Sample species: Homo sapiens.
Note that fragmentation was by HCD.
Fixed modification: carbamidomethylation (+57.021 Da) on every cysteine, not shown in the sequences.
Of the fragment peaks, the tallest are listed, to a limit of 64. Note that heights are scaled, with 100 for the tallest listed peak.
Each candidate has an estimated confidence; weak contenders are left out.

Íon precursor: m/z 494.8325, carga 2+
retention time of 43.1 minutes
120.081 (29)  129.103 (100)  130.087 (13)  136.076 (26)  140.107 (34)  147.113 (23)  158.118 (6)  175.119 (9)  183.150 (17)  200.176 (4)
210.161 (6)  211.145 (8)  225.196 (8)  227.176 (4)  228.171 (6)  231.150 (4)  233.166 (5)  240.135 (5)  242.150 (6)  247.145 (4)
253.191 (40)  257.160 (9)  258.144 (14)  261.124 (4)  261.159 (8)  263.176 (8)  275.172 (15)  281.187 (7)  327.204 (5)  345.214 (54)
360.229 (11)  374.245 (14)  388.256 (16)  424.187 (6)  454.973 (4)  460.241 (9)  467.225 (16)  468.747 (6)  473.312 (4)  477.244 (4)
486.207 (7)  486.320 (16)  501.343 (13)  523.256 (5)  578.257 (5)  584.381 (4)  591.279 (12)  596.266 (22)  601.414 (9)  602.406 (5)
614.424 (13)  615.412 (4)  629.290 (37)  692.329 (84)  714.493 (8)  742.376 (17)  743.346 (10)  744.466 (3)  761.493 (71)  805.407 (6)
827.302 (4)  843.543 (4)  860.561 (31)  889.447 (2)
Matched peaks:
147.113,y1 +K
275.172,y2 +Q
388.256,y3 +L
501.343,y4 +L
614.424,y5 +L
761.493,y6 +F
860.561,y7 +V
228.171,b2 +KV
601.414,b5 +FLL
714.493,b6 +L
129.103,y1-H2O
130.087,y1-NH3
257.160,y2-H2O
258.144,y2-NH3
744.466,y6-NH3
843.543,y7-NH3
210.161,b2-H2O
211.145,b2-NH3
584.381,b5-NH3
200.176,a2
486.320,p-NH3²⁺
360.229,int VFL
374.245,int FLL
473.312,int VFLL
120.081,F immonium
Peptide call: KVFLLLQK
Confidence in the match: confident, 99%
Also possible: nothing close
Mods: none; Calculated mass: 987.6481 Da; Backbone bonds with an ion: 7 of 7; Source protein: Cyclin-dependent kinase 19 (CDK19, Q9BWU1); Precursor neutral mass: 987.650 Da